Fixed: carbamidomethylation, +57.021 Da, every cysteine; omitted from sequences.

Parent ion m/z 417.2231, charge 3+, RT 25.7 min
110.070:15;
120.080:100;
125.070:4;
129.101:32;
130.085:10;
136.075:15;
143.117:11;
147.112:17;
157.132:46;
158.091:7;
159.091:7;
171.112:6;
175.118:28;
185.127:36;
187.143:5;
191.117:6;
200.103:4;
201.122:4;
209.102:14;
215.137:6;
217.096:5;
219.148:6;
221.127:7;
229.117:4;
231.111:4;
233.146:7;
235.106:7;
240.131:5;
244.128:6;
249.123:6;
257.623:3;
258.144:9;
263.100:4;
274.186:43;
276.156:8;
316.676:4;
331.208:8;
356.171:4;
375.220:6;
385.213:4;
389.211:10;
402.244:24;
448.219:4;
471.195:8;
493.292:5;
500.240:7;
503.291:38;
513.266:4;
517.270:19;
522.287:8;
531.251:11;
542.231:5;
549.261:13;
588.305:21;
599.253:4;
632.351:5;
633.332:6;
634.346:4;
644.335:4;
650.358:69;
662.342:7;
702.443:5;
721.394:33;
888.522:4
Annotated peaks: 175.118 y1 | 274.186 y2 | 389.211 y3 | 517.270 y4 | 588.305 y5 | 244.128 b2 | 448.219 b4 | 549.261 b5 | 662.342 b6 | 158.091 y1-NH3 | 500.240 y4-NH3 | 531.251 b5-H2O | 644.335 b6-H2O | 120.080 immonium F
Proposed sequence: KDGFTLAQDVR 99%
Modified residues: none; Theoretical neutral mass: 1248.6463 Da; Share of listed intensity explained: 33%; Bond coverage: 8 of 10; Neutral mass: 1248.647 Da

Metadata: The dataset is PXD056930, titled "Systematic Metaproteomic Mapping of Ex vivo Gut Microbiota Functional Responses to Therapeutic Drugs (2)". Sample details: organism: human gut metagenome; material: feces (ex vivo cultured gut microbiota). Enzyme used for proteolysis: trypsin. The instrument in this experiment was Orbitrap Exploris 480; ions were fragmented by HCD.